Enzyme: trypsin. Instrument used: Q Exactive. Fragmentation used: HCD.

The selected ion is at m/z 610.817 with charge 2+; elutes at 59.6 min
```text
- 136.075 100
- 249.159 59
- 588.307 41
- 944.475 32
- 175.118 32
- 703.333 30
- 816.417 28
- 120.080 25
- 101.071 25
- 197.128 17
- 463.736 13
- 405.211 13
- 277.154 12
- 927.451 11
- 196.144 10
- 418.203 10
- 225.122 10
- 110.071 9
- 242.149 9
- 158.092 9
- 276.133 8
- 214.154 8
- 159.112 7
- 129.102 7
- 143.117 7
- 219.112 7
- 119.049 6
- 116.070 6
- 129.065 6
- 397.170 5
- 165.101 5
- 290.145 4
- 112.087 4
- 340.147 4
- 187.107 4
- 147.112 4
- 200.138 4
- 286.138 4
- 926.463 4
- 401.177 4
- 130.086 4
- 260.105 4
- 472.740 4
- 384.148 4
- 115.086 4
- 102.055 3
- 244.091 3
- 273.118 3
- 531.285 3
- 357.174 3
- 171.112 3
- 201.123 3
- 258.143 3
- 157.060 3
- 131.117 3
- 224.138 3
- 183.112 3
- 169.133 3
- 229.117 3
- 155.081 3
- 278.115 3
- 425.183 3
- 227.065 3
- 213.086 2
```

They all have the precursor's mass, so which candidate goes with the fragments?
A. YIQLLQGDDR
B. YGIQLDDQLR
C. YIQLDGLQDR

Choose C, YIQLDGLQDR.

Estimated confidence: secure
Peak assignments:
immonium Q 101.071
immonium R-NH3 112.087
immonium Y 136.075
int(GL-CO) 143.117
y1-NH3 158.092
int(GL) 171.112
y1 175.118
int(LD-CO) 201.123
int(IQ-CO) 214.154
int(LD) 229.117
int(IQ) 242.149
int(QD) 244.091
a2 249.159
y2-NH3 273.118
b2 277.154
int(LDG) 286.138
y2 290.145
int(QLD) 357.174
y3-NH3 401.177
b3 405.211
y3 418.203
y8-H2O 2+ 463.736
y8 2+ 472.740
y4 531.285
y5 588.307
y6 703.333
y7 816.417
y8-H2O 926.463
y8-NH3 927.451
y8 944.475